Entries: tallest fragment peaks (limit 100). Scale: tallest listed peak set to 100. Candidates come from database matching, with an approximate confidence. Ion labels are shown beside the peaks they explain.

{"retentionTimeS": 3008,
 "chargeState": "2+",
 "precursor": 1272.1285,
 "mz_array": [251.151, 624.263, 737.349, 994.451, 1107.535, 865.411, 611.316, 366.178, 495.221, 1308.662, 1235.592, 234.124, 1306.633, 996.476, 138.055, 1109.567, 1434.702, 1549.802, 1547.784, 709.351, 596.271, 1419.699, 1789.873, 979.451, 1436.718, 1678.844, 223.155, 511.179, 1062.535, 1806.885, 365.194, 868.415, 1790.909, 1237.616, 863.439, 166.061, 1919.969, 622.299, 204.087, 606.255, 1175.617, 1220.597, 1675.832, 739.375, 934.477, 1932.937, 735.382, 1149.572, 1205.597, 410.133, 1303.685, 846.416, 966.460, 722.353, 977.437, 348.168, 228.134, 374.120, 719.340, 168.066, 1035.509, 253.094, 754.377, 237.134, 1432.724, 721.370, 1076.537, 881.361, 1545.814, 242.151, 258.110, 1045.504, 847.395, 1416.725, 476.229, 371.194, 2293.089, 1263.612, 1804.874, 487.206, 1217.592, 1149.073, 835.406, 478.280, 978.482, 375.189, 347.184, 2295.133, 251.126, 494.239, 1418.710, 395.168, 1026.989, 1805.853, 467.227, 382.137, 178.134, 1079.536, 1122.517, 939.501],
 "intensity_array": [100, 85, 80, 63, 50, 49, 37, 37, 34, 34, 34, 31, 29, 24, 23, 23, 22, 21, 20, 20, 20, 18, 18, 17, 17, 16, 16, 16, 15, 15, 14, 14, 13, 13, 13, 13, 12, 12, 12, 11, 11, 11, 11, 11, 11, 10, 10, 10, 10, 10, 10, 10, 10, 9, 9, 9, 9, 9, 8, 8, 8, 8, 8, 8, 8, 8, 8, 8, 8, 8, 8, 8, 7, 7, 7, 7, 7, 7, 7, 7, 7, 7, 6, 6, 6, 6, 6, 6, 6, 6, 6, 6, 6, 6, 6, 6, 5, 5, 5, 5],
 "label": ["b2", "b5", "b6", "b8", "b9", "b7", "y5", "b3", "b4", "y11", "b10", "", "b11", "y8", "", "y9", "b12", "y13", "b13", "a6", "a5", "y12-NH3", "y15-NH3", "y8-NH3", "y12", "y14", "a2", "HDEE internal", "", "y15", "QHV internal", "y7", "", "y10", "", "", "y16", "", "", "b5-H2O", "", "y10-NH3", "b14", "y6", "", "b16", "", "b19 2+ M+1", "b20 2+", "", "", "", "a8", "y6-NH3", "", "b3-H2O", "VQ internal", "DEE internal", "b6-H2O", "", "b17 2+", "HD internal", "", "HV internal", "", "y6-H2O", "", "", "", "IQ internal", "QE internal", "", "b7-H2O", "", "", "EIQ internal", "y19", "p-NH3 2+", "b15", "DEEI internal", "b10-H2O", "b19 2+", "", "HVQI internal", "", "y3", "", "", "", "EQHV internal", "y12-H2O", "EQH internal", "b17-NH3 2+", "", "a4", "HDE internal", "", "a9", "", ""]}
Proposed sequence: LHDEEIQELQAQIQEQHVQID - 99%
Modifications: none
Chemical formula: C108H171N31O40
Intensity explained: 79%
Bond coverage: 19 of 20
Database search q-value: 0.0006
Source protein: Vimentin (Vim, P20152)
Residues: 237-257
Peptide ends: one end was not made by the enzyme
Order not shown by the fragments: L1-H2

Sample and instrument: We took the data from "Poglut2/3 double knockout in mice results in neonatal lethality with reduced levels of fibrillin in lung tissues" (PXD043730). The sample under study is from Mus musculus. The study tests how loss of POGLUT2/3-mediated O-glucosylation affects fibrillins and other extracellular matrix proteins in mice. Primary fibroblasts from Poglut2/3 double knockout and wild-type mice were cultured, and conditioned medium and deposited extracellular matrix were analysed by glycoproteomics and label-free proteomics. Proteins were digested with trypsin. Instrument: Q Exactive, HCD.